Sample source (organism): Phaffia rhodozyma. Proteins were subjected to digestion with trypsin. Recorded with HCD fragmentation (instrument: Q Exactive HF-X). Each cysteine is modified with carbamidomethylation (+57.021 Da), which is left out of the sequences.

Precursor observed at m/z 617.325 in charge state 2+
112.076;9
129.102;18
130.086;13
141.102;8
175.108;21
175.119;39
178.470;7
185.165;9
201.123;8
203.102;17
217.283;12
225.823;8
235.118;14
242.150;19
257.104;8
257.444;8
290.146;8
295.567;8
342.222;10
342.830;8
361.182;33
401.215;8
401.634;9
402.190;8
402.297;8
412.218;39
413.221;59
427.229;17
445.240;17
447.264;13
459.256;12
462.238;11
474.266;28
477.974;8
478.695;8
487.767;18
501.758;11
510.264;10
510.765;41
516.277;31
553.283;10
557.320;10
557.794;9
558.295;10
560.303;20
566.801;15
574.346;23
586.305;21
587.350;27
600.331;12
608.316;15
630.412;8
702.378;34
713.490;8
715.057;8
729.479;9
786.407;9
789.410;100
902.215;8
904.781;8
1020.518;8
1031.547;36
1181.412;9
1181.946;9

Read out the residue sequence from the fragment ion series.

The precursor, m/z 617.325 with charge state 2+, has neutral mass 1232.635 Da.

From the C-terminus, the y series, with water plus one proton (19.018) as its origin:
y1 175.119: +156.101 = R
y2 290.146: +115.027 = D
y3 361.182: +71.036 = A
y4 474.266: +113.084 = L/I
y5 587.350: +113.084 = L/I
y6 702.378: +115.028 = D
y7 789.410: +87.032 = S
y? 1031.547: +242.137 = a gap that fits E + L/I, or K + N (order open)
MH+ minus the last y ion: 202.10 = a gap that fits A + M, or T + T (order open)

Here is the b series, read from the N-terminus and starting from a proton (1.007):
b2 203.102: +202.095 = a gap that fits A + M, or T + T (order open)
b? 445.240: +242.138 = a gap that fits E + L/I, or K + N (order open)

Partial sequence: <gap 202.095><gap 242.138>SDLLADR. Leu and Ile weigh the same, so both are written L.

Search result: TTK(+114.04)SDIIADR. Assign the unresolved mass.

TT accounts for the 202.095 gap (calc. 202.095).
K(+114.04) accounts for the 242.138 gap (calc. 242.138).
Whole peptide: calculated 1232.636 Da, measured 1232.635.

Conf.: very high, 99%
Identified fragments:
m/z 175.108: a2
m/z 175.119: y1
m/z 203.102: b2
m/z 290.146: y2
m/z 361.182: y3
m/z 427.229: b3-H2O
m/z 445.240: b3
m/z 474.266: y4
m/z 516.277: y8 2+
m/z 557.794: y9-H2O 2+
m/z 558.295: y9-H2O 2+ 13C
m/z 566.801: y9 2+
m/z 587.350: y5
m/z 608.316: parent-H2O 2+
m/z 702.378: y6
m/z 789.410: y7
m/z 1031.547: y8